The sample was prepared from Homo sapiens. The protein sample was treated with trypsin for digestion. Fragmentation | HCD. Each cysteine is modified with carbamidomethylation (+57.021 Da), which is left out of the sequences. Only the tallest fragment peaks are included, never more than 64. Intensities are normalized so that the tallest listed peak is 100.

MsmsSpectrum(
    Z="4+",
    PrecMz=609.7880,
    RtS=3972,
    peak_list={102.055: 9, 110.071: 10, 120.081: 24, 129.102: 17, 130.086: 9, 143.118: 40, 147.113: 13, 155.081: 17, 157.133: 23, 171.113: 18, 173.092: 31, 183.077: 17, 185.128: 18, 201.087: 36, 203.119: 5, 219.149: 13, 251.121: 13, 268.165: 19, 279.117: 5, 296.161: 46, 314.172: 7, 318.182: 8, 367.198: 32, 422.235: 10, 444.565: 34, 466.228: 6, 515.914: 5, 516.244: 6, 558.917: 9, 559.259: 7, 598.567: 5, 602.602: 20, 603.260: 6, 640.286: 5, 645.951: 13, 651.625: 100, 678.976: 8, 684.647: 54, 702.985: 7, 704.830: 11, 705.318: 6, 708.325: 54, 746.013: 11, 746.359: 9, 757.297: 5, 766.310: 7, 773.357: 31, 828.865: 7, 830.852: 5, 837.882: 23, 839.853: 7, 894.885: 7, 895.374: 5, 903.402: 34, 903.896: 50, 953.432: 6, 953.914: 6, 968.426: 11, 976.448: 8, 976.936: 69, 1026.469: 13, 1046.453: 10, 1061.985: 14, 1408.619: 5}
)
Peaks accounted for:
147.113,y1
422.235,y3
1046.453,y8
704.830,y11 2+
773.357,y12 2+
515.914,y12 3+
837.882,y13 2+
558.917,y13 3+
903.402,y14 2+
602.602,y14 3+
976.936,y15 2+
651.625,y15 3+
1026.469,y16 2+
684.647,y16 3+
1061.985,y17 2+
708.325,y17 3+
746.013,y18 3+
201.087,b2
314.172,b3
129.102,y1-H2O
130.086,y1-NH3
828.865,y13-H2O 2+
894.885,y14-NH3 2+
968.426,y15-NH3 2+
183.077,b2-H2O
296.161,b3-H2O
367.198,b4-H2O
102.055,a1
173.092,a2
143.118,AV-CO internal
157.133,AI-CO internal
171.113,AV internal
185.128,AI internal
251.121,FM-CO internal
279.117,FM internal
318.182,AVF internal
110.071,imm H
120.081,imm F
516.244,y12 3+ isotope
903.896,y14 2+ isotope
Likeliest peptide: EAIAVFMEHSFKDENHEFQK
Reliability: 99%
Mods: none
Formula: C109H158N28O34S
Calculated mass: 2435.1216 Da
Precursor mass error: +0.5 ppm
Matched intensity: 81%
Source protein: Guanylate-binding protein 4 (GBP4, Q96PP9)
Protein positions: 377-396
Residues the ladder does not order: E1-A2, S10-K12, D13-E17, F18-Q19